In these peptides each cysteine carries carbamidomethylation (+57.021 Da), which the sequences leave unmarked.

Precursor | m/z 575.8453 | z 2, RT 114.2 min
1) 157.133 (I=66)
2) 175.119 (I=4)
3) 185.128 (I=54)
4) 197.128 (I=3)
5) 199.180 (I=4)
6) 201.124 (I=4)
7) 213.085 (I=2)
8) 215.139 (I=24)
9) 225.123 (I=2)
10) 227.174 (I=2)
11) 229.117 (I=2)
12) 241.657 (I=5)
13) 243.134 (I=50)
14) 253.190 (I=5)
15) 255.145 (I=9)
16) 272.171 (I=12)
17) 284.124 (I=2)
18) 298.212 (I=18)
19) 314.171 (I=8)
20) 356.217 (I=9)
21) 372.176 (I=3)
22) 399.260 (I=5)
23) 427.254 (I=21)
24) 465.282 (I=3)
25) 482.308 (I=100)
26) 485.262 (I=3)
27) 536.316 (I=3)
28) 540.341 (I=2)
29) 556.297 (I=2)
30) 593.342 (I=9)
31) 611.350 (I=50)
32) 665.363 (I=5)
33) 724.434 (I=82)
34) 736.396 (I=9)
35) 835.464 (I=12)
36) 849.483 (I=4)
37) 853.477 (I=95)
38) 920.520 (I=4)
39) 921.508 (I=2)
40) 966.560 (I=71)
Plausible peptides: {"AIIEIEPLPR": "99%"}
Calculated monoisotopic mass: 1149.6758 Da | Mass error: +0.2 ppm | Share of listed intensity explained: 92% | Bond coverage: 7 of 9 | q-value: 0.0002 | Protein: Elongation factor G (fusA, O66428) | Position in protein: 512-521 | Observed mass: 1149.676 Da | Peptide ends: one end was not made by the enzyme
Assigned peaks:
* 482.31 = y4
* 853.48 = y7
* 724.43 = y6
* 966.56 = y8
* 157.13 = a2
* 185.13 = b2
* 243.13 = int. IE
* 611.35 = y5
* 215.14 = int. IE-CO
* 427.25 = b4
* 298.21 = b3
* 272.17 = y2
* 835.46 = y7-H2O
* 255.15 = y2-NH3
* 593.34 = y5-H2O
* 356.22 = int. IIE
* 399.26 = a4
* 175.12 = y1
* 199.18 = int. II-CO
* 485.26 = int. IEIE
* 465.28 = y4-NH3
* 372.18 = int. EIE
* 225.12 = int. IE-H2O
* 227.17 = int. II
* 540.34 = b5

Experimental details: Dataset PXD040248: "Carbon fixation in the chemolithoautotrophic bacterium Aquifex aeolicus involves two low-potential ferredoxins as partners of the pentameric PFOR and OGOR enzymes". Sample species: Aquifex aeolicus. Sample conditions: strain: VF5; material: cells; medium: SME mineral medium with thiosulfate under H2/CO2; time: late exponential phase; extract: total protein extract (5% SDS), S-Trap digestion. The protease here was trypsin. The instrument in this experiment was Q Exactive; ions were fragmented by HCD.